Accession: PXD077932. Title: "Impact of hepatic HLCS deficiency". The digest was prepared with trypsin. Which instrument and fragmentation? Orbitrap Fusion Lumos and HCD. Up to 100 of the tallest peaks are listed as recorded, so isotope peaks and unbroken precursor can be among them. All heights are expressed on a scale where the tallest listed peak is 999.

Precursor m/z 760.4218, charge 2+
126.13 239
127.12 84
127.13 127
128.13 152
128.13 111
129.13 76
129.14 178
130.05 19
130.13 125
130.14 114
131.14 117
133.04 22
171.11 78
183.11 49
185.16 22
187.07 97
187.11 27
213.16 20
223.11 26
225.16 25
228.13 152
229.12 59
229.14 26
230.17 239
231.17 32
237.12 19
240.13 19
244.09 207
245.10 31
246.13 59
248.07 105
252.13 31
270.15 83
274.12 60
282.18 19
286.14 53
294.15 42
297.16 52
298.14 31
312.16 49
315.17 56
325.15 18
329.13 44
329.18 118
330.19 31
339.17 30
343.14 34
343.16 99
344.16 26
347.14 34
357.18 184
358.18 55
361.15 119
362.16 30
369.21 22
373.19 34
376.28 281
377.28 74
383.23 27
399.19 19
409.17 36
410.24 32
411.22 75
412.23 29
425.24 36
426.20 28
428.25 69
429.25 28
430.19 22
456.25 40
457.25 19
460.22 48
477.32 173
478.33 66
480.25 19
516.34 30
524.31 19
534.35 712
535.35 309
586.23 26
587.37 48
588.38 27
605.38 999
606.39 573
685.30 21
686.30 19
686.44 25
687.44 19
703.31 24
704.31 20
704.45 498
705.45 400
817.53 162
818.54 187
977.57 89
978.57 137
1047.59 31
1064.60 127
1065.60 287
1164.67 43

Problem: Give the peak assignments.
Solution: 376.28 (y1); 477.32 (y2); 534.35 (y3); 605.38 (y4); 704.45 (y5); 817.53 (y6); 977.57 (y7); 1064.60 (y8); 171.11 (b2); 228.13 (b3); 357.18 (b4); 456.25 (b5); 703.31 (b7); 516.34 (y3-H2O); 587.37 (y4-H2O); 686.44 (y5-H2O); 339.17 (b4-H2O); 685.30 (b7-H2O); 329.18 (a4); 428.25 (a5); 185.16 (internal-LV-CO); 187.07 (internal-GE); 187.11 (internal-VS); 213.16 (internal-LV); 229.12 (internal-EV); 244.09 (internal-GGE); 246.13 (internal-C[+57.0215]L-CO); 248.07 (internal-SC[+57.0215]); 274.12 (internal-C[+57.0215]L); 286.14 (internal-GEV); 329.13 (internal-VSC[+57.0215]-H2O); 343.14 (internal-SC[+57.0215]L-H2O); 343.16 (internal-GGEV); 347.14 (internal-VSC[+57.0215]); 361.15 (internal-SC[+57.0215]L); 373.19 (internal-C[+57.0215]LV); 460.22 (internal-VSC[+57.0215]L); 133.04 (immonium C(cam)); 230.17 (intact tag); 126.13 (reporter); 127.12 (reporter); 127.13 (reporter); 128.13 (reporter); 128.13 (reporter); 129.13 (reporter); 129.14 (reporter); 130.13 (reporter); 130.14 (reporter); 131.14 (reporter); 229.14 (b3 iso1); 231.17 (intact tag iso1); 245.10 (internal-GGE iso1); 330.19 (a4 iso1); 344.16 (internal-GGEV iso1); 358.18 (b4 iso1); 362.16 (internal-SC[+57.0215]L iso1); 377.28 (y1 iso1); 429.25 (a5 iso1); 457.25 (b5 iso1); 478.33 (y2 iso1); 535.35 (y3 iso1); 588.38 (y4-H2O iso1); 606.39 (y4 iso1); 687.44 (y5-H2O iso1); 704.31 (b7 iso1); 705.45 (y5 iso1)

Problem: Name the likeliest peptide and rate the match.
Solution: LGGEVSC[+57.0215]LVAGTK[+229.1629]
Probability: 0.99

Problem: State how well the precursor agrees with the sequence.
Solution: The calculated m/z comes out at 760.4212, for an error of +0.8 ppm.

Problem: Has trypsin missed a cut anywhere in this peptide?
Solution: No, none.

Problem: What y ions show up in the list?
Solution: y1, y2, y3, y4, y5, y6, y7 and y8.